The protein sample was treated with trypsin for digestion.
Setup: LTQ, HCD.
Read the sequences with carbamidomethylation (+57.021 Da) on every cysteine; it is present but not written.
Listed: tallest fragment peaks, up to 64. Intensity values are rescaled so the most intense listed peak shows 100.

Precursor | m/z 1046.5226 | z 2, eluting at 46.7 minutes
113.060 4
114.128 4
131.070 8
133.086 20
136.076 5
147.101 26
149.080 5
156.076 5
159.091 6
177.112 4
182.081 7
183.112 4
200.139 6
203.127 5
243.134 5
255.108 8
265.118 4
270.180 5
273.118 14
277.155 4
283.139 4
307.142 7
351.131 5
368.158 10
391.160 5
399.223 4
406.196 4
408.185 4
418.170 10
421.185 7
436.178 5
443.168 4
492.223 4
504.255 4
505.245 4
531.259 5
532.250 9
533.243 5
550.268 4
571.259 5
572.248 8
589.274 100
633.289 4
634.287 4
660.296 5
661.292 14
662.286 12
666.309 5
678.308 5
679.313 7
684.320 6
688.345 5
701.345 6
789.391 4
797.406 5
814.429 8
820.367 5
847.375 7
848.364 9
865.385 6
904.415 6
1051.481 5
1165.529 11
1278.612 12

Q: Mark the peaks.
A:
mz,ion
307.142,y2+ +CK
421.185,y3+ +N
492.223,y4+ +A
589.274,y5+ +P
688.345,y6+ +V
789.391,y7+ +T
904.415,y8+ +D
1051.481,y9+ +F
1165.529,y10+ +N
1278.612,y11+ +I
270.180,b3+ +LGV
399.223,b4+ +E
701.345,b7+ +TSN
814.429,b8+ +I
572.248,y5-NH3+
684.320,b7-NH3+
797.406,b8-NH3+
283.139,int. PAN
443.168,int. PANC

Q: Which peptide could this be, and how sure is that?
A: LGVETSNIINFDTVPANCK [almost certain, 99%]

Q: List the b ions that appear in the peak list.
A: b3, b4, b7 and b8.